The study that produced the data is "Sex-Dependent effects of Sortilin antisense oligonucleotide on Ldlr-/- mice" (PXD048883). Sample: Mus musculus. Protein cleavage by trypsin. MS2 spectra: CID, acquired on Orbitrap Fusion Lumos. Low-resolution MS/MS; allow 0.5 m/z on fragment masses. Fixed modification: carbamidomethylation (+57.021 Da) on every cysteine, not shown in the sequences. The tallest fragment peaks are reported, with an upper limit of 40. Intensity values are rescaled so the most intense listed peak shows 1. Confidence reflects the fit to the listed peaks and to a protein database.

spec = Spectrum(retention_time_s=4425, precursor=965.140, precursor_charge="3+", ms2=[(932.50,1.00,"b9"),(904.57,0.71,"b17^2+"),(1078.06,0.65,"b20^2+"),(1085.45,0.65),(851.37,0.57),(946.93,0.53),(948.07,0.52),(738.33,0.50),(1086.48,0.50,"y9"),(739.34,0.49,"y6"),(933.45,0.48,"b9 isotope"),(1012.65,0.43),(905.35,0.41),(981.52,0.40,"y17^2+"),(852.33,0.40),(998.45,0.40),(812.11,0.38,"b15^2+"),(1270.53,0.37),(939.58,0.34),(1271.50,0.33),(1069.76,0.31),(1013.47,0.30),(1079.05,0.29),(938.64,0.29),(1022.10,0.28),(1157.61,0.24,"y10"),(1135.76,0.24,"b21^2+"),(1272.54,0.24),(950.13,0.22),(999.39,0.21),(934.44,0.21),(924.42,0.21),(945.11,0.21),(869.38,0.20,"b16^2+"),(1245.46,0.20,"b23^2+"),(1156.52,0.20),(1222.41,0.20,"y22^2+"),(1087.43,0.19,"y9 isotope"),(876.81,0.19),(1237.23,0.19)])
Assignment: VHLTPVEGVPDSDYINASFIN(deam)GYQEK
How sure: tentative, 60%
Other possibilities: VHLTPVEGVPDSDYINASFINGYQEK via the M+1 peak - speculative, 15%; VHLTPVEGVPDSDYIN(deam)ASFINGYQEK - speculative, 5%
Neutral mass: 2892.398 Da